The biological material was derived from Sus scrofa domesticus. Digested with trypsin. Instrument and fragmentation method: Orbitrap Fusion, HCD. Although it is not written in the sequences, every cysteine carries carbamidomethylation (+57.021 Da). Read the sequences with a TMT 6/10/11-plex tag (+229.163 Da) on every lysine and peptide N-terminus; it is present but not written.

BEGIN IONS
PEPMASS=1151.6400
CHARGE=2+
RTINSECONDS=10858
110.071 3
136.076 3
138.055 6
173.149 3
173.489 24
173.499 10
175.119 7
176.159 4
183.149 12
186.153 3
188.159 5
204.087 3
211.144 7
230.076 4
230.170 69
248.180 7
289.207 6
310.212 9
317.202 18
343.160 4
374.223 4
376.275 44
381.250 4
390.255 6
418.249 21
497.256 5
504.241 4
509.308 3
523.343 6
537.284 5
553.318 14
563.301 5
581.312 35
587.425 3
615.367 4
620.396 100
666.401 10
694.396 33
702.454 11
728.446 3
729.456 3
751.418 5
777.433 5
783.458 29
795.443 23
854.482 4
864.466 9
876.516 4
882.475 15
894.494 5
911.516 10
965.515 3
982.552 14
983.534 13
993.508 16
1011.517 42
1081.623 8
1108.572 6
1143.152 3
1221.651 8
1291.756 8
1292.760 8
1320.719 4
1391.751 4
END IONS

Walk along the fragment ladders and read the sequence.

Neutral precursor mass: 2301.265 Da, from m/z 1151.6400 at charge 2+.

Beginning at water plus a proton (19.018), read the y ions from the C-terminus:
y1 376.275: +357.257 = K(+229.16)
y2 523.343: +147.068 = F
y3 620.396: +97.053 = P
y4 783.458: +163.062 = Y
y5 911.516: +128.058 = Q
y6 982.552: +71.036 = A
y7 1081.623: +99.071 = V
y9 1291.756: +210.133 = possibly L/I + P
What is left from the last y ion to MH+: 1010.52 = residues not identified by this step

Stepping through the b ions from the N-terminus, beginning from a proton (1.007):
b1 317.202: +316.195 = S with the terminal +229.16
b2 418.249: +101.047 = T
b3 581.312: +163.063 = Y
b4 694.396: +113.084 = L/I
b5 795.443: +101.047 = T
b6 882.475: +87.032 = S
b7 1011.517: +129.042 = E
b8 1108.572: +97.055 = P
b9 1221.651: +113.079 = L/I
b10 1320.719: +99.068 = V
b11 1391.751: +71.032 = A

The assignment is STYLTSEPIVAQYPFK, and calculation gives its mass as 2301.266 Da. The masses do not tell L from I, so that choice is not read from the ladders.

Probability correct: 99%
Fragment annotation:
  136.076 Y immonium
  183.149 internal PI-CO
  211.144 internal PI
  230.170 whole tag
  289.207 a1
  310.212 internal PIV
  317.202 b1
  376.275 y1
  381.250 internal PIVA
  390.255 a2
  418.249 b2
  509.308 internal PIVAQ
  523.343 y2
  553.318 a3
  563.301 b3-H2O
  581.312 b3
  620.396 y3
  666.401 a4
  694.396 b4
  777.433 b5-H2O
  783.458 y4
  795.443 b5
  854.482 a6
  864.466 b6-H2O
  882.475 b6
  894.494 y5-NH3
  911.516 y5
  982.552 y6
  993.508 b7-H2O
  1011.517 b7
  1081.623 y7
  1108.572 b8
  1221.651 b9
  1291.756 y9
  1292.760 y9 iso1
  1320.719 b10
  1391.751 b11